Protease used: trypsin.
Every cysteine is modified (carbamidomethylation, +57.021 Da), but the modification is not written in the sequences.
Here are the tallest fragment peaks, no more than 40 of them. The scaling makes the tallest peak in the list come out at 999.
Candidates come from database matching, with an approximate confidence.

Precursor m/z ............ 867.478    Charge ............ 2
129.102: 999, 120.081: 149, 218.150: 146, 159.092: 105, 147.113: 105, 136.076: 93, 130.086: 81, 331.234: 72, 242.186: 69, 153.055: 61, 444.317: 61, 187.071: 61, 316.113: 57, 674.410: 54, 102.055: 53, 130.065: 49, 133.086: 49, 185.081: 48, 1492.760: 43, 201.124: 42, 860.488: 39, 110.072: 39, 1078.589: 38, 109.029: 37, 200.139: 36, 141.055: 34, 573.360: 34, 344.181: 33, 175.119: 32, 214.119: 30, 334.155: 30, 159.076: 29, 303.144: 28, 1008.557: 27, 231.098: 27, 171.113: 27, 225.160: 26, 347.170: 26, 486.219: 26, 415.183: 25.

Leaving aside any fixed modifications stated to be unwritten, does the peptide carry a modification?
No, there is none to report.

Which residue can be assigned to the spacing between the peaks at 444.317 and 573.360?
Difference 129.043, in line with glutamate (E) (residue mass 129.043).

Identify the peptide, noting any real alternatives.
1) LKGEEVAFWTELLAK (99%)

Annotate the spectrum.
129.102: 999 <y1-H2O>, 120.081: 149 <imm F>, 218.150: 146 <y2>, 159.092: 105 <imm W>, 147.113: 105 <y1>, 136.076: 93 <n/a>, 130.086: 81 <y1-NH3>, 331.234: 72 <y3>, 242.186: 69 <b2>, 153.055: 61 <n/a>, 444.317: 61 <y4>, 187.071: 61 <n/a>, 316.113: 57 <int GEE>, 674.410: 54 <y6>, 102.055: 53 <imm E>, 130.065: 49 <n/a>, 133.086: 49 <n/a>, 185.081: 48 <n/a>, 1492.760: 43 <y13>, 201.124: 42 <y2-NH3>, 860.488: 39 <y7>, 110.072: 39 <n/a>, 1078.589: 38 <y9>, 109.029: 37 <n/a>, 200.139: 36 <y2-H2O>, 141.055: 34 <n/a>, 573.360: 34 <y5>, 344.181: 33 <int TEL>, 175.119: 32 <n/a>, 214.119: 30 <n/a>, 334.155: 30 <n/a>, 159.076: 29 <n/a>, 303.144: 28 <n/a>, 1008.557: 27 <n/a>, 231.098: 27 <n/a>, 171.113: 27 <n/a>, 225.160: 26 <b2-NH3>, 347.170: 26 <n/a>, 486.219: 26 <n/a>, 415.183: 25 <int GEEV>.

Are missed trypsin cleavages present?
The sequence shows 1: after K2.

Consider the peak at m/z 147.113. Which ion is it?
The ion y1 accounts for m/z 147.113: the last residue (K), charge 1+.

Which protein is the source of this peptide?
Carboxylesterase 1C (Ces1c, P10959), residues 524 to 538; the same sequence is also encoded elsewhere (other genes: 3).